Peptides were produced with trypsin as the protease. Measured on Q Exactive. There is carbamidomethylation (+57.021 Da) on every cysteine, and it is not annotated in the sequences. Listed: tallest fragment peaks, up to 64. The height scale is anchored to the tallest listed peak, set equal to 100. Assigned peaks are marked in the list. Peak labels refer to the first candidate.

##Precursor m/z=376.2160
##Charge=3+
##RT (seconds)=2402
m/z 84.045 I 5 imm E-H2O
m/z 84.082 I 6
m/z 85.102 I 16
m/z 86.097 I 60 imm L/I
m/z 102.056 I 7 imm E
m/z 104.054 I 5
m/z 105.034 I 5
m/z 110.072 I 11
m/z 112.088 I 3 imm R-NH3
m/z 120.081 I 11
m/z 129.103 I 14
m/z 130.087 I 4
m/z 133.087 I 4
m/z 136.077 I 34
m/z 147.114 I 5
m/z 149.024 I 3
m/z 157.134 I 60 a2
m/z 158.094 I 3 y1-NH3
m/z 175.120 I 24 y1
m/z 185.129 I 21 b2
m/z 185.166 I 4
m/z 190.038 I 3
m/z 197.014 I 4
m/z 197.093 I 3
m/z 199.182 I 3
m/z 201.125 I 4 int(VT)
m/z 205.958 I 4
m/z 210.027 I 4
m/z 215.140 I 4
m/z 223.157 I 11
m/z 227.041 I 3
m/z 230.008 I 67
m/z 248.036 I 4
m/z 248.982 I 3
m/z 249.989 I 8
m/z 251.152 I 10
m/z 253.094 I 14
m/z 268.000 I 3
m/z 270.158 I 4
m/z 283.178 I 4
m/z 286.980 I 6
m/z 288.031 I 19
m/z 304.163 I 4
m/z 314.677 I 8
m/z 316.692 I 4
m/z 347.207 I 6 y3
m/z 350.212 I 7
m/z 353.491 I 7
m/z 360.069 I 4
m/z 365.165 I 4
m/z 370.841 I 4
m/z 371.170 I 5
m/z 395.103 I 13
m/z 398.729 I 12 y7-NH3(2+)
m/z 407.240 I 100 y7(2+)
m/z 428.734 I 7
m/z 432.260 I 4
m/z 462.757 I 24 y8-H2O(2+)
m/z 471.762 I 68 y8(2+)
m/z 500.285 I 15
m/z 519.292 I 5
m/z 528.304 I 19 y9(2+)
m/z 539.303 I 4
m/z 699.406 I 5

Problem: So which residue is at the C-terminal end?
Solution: Arginine (R).

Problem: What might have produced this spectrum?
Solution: ALEPNRVTAR
P(correct): 99%

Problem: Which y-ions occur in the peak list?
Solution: y1, y3, y7, y8 and y9.

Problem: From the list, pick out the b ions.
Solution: b2.

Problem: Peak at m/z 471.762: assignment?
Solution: At m/z 471.762: y8(2+), corresponding to the last 8 residues (EPNRVTAR), charge 2+.

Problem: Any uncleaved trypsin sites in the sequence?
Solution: 1, on the C-terminal side of R6.